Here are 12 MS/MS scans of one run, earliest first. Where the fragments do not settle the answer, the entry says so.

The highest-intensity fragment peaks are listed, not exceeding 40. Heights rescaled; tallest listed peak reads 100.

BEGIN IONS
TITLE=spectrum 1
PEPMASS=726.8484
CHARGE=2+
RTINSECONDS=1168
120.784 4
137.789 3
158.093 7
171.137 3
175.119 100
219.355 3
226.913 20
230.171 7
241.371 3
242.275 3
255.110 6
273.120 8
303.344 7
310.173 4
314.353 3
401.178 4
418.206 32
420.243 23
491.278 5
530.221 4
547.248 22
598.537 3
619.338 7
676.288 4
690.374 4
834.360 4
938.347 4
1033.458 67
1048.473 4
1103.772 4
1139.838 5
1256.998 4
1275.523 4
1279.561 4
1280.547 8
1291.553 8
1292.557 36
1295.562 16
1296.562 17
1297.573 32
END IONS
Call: (+304.21)-DAQASEEGADR
Estimated probability: 99%
Calculated monoisotopic mass: 1451.6813 Da; Error: +0.6 ppm; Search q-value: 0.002
Fragment assignments: 158.09 (y1-NH3), 175.12 (y1), 273.12 (y2-NH3), 401.18 (y4-NH3), 418.21 (y4), 420.24 (b1), 491.28 (b2), 530.22 (y5-NH3), 547.25 (y5), 619.34 (b3), 676.29 (y6), 690.37 (b4), 834.36 (y8), 1033.46 (y10)

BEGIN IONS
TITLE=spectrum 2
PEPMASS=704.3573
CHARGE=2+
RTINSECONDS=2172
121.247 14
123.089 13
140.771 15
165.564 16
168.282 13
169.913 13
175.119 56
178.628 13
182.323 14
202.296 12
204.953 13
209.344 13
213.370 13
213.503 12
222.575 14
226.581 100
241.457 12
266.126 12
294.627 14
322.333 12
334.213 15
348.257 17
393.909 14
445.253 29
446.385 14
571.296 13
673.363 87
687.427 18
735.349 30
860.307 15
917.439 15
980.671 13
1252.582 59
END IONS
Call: (+304.21)-ADEDVEAAQR
Estimated probability: 60%
Fragment assignments: 175.12 (y1), 348.26 (a1), 445.25 (y4), 673.36 (y6), 735.35 (b4), 917.44 (y8)

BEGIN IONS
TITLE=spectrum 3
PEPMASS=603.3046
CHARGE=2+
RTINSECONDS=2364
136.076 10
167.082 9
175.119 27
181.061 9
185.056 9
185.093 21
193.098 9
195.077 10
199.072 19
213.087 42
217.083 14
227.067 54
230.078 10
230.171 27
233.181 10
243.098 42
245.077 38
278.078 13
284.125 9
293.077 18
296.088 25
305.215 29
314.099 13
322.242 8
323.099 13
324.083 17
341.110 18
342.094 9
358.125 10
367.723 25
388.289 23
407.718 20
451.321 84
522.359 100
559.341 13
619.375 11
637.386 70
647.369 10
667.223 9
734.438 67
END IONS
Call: (+42.01)-AEDNPDAK(+304.21)
Estimated probability: 90%
Calculated monoisotopic mass: 1204.5896 Da; Error: +4.2 ppm; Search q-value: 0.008
Fragment assignments: 185.09 (internal-PD-CO), 213.09 (internal-PD), 217.08 (internal-ED-CO), 227.07 (internal-ED-H2O), 230.08 (internal-DN), 243.10 (b2), 245.08 (internal-ED), 284.13 (internal-PDA), 305.22 (intact tag), 358.13 (b3), 367.72 (y4(2+)), 451.32 (y1), 522.36 (y2), 619.38 (y3-H2O), 637.39 (y3), 667.22 (b6-NH3), 734.44 (y4)

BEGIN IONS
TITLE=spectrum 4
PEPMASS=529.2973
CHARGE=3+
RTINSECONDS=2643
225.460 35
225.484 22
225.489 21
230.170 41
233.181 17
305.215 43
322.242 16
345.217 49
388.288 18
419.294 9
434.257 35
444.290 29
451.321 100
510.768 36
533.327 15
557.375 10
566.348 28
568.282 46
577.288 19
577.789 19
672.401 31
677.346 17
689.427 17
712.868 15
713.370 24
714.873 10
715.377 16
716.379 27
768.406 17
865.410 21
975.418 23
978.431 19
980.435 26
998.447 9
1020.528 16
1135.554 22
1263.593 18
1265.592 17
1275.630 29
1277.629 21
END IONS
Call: (+304.21)-RLDESDDK(+304.21)
Estimated probability: 50%
Fragment assignments: 305.22 (intact tag), 345.22 (b3(2+)), 451.32 (y1), 510.77 (b6(2+)), 557.38 (b2-NH3), 566.35 (y2), 568.28 (b7(2+)), 672.40 (b3-NH3), 689.43 (b3), 768.41 (y4), 1020.53 (b6), 1135.55 (b7)

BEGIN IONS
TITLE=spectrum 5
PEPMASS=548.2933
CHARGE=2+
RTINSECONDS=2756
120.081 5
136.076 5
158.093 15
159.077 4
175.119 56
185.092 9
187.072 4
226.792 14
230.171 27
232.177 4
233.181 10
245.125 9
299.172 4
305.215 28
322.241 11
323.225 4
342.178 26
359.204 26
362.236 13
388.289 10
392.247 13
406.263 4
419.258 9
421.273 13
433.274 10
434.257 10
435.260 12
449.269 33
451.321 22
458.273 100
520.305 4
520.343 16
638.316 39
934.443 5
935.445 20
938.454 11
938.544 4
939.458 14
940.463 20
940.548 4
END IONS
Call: (+304.21)-SMDVPSR
Estimated probability: 55%
Fragment assignments: 158.09 (y1-NH3), 175.12 (y1), 185.09 (internal-PS), 245.13 (y2-NH3), 305.22 (intact tag), 342.18 (y3-NH3), 359.20 (y3), 392.25 (b1), 458.27 (y4), 638.32 (b3)

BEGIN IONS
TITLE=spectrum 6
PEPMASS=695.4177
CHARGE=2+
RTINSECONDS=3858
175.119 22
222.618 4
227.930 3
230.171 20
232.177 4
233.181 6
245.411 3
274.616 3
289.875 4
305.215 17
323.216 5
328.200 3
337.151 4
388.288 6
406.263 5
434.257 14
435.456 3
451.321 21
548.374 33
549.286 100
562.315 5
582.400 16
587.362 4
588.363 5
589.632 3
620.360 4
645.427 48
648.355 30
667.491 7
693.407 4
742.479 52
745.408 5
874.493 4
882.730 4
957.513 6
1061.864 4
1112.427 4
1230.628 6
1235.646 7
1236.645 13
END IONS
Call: (+304.21)-EDVPPPK(+304.21)
Estimated probability: 90%
Calculated monoisotopic mass: 1388.8161 Da; Error: +3.4 ppm; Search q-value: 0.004
Fragment assignments: 305.22 (intact tag), 406.26 (a1), 434.26 (b1), 451.32 (y1), 548.37 (y2), 549.29 (b2), 620.36 (a3), 645.43 (y3), 648.36 (b3), 742.48 (y4), 745.41 (b4)

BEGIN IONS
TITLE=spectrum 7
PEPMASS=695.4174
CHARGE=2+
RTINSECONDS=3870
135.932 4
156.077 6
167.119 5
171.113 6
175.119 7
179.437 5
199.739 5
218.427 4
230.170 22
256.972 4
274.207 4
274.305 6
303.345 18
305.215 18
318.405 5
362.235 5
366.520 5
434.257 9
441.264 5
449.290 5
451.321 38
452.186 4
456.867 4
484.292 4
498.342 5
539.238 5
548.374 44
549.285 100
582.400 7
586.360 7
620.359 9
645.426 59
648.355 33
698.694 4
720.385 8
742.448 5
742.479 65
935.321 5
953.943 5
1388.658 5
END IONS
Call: (+304.21)-EDVPPPK(+304.21)
Estimated probability: 85%
Calculated monoisotopic mass: 1388.8161 Da; Error: +3.0 ppm; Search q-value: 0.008
Fragment assignments: 305.22 (intact tag), 434.26 (b1), 451.32 (y1), 548.37 (y2), 549.29 (b2), 620.36 (a3), 645.43 (y3), 648.36 (b3), 742.48 (y4)

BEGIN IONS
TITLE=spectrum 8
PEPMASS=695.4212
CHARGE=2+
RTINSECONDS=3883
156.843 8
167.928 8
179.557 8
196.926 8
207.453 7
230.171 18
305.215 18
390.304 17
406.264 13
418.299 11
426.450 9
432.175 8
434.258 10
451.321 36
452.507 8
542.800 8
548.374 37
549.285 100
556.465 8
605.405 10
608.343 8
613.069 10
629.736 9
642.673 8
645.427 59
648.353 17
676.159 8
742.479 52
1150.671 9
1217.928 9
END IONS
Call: (+304.21)-EDVPPPK(+304.21)
Estimated probability: 85%
Calculated monoisotopic mass: 1388.8161 Da; Error: +8.5 ppm; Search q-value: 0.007
Fragment assignments: 305.22 (intact tag), 406.26 (a1), 434.26 (b1), 451.32 (y1), 548.37 (y2), 549.29 (b2), 645.43 (y3), 648.35 (b3), 742.48 (y4)

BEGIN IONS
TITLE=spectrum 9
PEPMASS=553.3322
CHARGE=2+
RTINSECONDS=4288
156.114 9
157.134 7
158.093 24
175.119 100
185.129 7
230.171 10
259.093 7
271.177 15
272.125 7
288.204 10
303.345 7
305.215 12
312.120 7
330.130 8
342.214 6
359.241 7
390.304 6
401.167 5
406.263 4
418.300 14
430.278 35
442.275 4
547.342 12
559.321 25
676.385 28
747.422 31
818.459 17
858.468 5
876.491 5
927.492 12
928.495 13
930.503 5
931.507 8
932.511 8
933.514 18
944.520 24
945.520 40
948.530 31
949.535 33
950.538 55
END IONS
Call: (+304.21)-LEEAALR
Estimated probability: 90%
Calculated monoisotopic mass: 1104.6464 Da; Error: +3.1 ppm; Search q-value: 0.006
Fragment assignments: 157.13 (internal-AL-CO), 158.09 (y1-NH3), 175.12 (y1), 185.13 (internal-AL), 259.09 (internal-EE), 271.18 (y2-NH3), 272.13 (internal-EAA), 288.20 (y2), 305.22 (intact tag), 312.12 (internal-EEA-H2O), 330.13 (internal-EEA), 342.21 (y3-NH3), 359.24 (y3), 390.30 (a1), 401.17 (internal-EEAA), 418.30 (b1), 430.28 (y4), 547.34 (b2), 559.32 (y5), 676.39 (b3), 747.42 (b4), 818.46 (b5)

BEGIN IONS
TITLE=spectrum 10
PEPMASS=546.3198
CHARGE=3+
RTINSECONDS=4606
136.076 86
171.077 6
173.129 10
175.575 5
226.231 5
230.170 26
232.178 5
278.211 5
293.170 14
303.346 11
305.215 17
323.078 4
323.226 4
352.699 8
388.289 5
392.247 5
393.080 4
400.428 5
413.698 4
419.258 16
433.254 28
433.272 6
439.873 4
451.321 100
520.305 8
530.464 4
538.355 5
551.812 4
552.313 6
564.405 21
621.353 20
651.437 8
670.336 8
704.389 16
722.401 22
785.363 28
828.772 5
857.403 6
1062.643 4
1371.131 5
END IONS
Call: (+304.21)-NTTTYTSLK(+304.21)
Estimated probability: 95%
Calculated monoisotopic mass: 1635.9329 Da; Error: +2.9 ppm; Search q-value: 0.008
Fragment assignments: 136.08 (imm(Y)), 305.22 (intact tag), 419.26 (b1), 451.32 (y1), 520.31 (b2), 564.41 (y2), 621.35 (b3), 651.44 (y3), 704.39 (b4-H2O), 722.40 (b4)

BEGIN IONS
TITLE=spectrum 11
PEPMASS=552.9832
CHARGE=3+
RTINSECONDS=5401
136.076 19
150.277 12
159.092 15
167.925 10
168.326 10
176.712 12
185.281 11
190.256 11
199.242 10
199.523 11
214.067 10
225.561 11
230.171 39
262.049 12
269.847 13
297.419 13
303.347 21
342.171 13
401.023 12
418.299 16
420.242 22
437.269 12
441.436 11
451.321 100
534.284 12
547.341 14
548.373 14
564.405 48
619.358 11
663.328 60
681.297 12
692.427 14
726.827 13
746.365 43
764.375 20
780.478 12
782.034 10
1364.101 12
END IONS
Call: (+304.21)-DNETLSELK(+304.21)
Estimated probability: 95%
Calculated monoisotopic mass: 1655.9227 Da; Error: +3.0 ppm; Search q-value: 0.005
Fragment assignments: 420.24 (b1), 451.32 (y1), 534.28 (b2), 564.41 (y2), 619.36 (y8(2+)), 663.33 (b3), 746.37 (b4-H2O), 764.38 (b4), 780.48 (y4)

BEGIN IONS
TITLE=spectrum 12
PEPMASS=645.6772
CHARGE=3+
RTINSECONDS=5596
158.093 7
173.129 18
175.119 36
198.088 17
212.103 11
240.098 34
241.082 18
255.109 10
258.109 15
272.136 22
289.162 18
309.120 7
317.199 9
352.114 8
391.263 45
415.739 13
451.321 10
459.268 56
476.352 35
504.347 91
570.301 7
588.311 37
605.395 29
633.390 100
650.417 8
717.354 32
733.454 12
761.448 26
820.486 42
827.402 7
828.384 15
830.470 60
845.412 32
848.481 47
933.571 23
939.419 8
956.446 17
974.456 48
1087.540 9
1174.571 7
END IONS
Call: (+304.21)-IQSQTVGQGSDAHFR
Estimated probability: 40%
Fragment assignments: 158.09 (y1-NH3), 175.12 (y1), 605.40 (a3), 633.39 (b3), 733.45 (a4), 761.45 (b4), 1174.57 (y11)

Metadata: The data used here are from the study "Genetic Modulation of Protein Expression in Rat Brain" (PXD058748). Biological source: Rattus norvegicus. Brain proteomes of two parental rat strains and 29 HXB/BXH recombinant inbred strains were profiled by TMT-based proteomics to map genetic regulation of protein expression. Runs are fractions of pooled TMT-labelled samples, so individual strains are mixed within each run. Experimental condition: material: whole brain. The proteins underwent trypsin digestion. The instrument was Orbitrap Fusion, and the fragmentation method was HCD.